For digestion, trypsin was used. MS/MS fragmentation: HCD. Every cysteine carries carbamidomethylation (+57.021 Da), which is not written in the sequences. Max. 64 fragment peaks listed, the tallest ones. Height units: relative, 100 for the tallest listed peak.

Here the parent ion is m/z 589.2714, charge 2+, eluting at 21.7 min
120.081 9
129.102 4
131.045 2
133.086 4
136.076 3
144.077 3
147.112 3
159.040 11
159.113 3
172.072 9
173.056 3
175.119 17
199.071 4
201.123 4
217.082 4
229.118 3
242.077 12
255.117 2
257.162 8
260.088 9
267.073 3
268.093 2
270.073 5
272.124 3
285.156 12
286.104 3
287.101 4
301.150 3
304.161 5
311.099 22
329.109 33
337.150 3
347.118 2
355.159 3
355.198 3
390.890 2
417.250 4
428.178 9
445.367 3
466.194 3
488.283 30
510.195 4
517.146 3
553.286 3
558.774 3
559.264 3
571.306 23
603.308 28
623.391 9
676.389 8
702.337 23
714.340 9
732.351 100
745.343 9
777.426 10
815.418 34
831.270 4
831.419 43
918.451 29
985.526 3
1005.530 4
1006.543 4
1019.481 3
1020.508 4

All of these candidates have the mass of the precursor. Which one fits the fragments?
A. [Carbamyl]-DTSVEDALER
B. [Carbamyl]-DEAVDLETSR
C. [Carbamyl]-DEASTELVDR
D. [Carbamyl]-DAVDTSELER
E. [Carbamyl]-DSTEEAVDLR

A
For the b and y ions, the match counts are 11 for A, 3 for B, 3 for C, 5 for D and 5 for E.

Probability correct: 99%
Ions assigned:
- 131.05: a1
- 159.04: b1
- 175.12: y1
- 201.12: internal-VE-28
- 229.12: internal-VE
- 242.08: b2-18
- 260.09: b2
- 304.16: y2
- 329.11: b3-18
- 347.12: b3
- 417.25: y3
- 428.18: b4-18
- 488.28: y4
- 603.31: y5
- 714.34: y6-18
- 732.35: y6
- 831.42: y7
- 918.45: y8